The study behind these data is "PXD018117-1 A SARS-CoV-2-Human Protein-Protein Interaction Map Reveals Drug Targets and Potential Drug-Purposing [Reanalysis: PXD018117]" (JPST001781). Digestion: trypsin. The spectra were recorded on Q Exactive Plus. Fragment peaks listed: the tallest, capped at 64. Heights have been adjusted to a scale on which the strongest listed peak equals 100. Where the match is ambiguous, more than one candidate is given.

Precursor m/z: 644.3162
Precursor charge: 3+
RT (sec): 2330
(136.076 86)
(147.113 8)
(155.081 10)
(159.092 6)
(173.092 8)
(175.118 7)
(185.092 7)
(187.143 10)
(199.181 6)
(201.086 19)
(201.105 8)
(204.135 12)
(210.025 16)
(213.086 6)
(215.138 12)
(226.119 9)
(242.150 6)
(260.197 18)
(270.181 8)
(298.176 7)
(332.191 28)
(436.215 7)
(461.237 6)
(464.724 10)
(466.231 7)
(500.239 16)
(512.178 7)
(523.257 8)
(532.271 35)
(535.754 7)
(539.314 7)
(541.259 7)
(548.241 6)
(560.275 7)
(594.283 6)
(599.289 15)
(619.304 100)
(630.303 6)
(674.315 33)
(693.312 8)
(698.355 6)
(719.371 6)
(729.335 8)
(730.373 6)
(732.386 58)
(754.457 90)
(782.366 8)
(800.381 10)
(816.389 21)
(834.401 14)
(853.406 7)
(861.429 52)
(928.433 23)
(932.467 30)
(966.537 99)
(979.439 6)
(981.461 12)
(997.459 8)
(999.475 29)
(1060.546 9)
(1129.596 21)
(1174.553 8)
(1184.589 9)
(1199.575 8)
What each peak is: {"y1": 147.113, "b2": 155.081, "internal TA": 173.092, "internal AE": 201.086, "y2": 204.135, "b3": 226.119, "y4": 332.191, "y5": 461.237, "b6-H2O": 523.257, "y6": 532.271, "b6": 541.259, "y7": 619.304, "b8": 729.335, "y8": 732.386, "b9-H2O": 782.366, "b9": 800.381, "y19^2": 853.406, "y9": 861.429, "b11": 928.433, "y10": 932.467, "b12-H2O": 981.461, "b12": 999.475, "y14-H2O": 1184.589}
Top candidate: GPADSLSTAAGAAELSAEGAGK (confidence 0.99)
Mods: none
Formula: C79H131N23O33
Calculated mass: 1929.9280 Da
Bond coverage: 15 of 21
Measured neutral mass: 1929.927 Da